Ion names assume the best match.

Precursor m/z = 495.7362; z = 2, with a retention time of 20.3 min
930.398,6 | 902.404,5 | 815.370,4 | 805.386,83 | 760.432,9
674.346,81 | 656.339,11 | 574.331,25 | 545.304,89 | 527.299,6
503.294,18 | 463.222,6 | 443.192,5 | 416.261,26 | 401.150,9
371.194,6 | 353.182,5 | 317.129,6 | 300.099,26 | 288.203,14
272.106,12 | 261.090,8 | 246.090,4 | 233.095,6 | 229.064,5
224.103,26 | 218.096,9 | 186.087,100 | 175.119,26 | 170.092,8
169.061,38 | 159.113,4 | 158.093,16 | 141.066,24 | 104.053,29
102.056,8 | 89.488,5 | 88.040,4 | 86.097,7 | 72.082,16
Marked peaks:
175.12 → y1 +R
288.20 → y2 +L
416.26 → y3 +Q
545.30 → y4 +E
674.35 → y5 +E
805.39 → y6 +M
186.09 → b2 +AN
317.13 → b3 +M
527.30 → y4-H2O
656.34 → y5-H2O
902.40 → y7-NH3
169.06 → b2-NH3
300.10 → b3-NH3
158.09 → a2
218.10 → internal-NM-CO
233.10 → internal-ME-CO
246.09 → internal-NM
261.09 → internal-ME
353.18 → internal-EQL-H2O
371.19 → internal-EQL
86.10 → L/I immonium
102.06 → E immonium
104.05 → M immonium
Best candidate: ANMEEQLR - 99%
Modified residues: none; Formula: C39H67N13O15S; Mass error: -2.2 ppm; Share of listed intensity explained: 77%; Bonds covered: 6 of 7; Protein's organism: Paracoccus denitrificans; Stretches of unproven order: A1-N2

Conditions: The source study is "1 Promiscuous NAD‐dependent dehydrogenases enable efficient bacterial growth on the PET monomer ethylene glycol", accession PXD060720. Sample origin: Paracoccus denitrificans SD1. The study asks which enzymes let Paracoccus denitrificans grow on the PET monomer ethylene glycol. Label-free whole-cell proteomics compared cells grown on ethylene glycol with cells grown on glyoxylate, and also profiled laboratory-evolved strains grown on ethylene glycol. Cell pellets lysed in detergent with heat and sonication, reduced (TCEP), alkylated (iodoacetamide), SP3 cleanup and tryptic digest, C18 desalting; nanoLC C18 reversed-phase, Orbitrap, data-independent acquisition. Sample details: material: cells. Proteolytic enzyme: trypsin. Mass spectrometer: Orbitrap Exploris 480. Fragmentation method: HCD.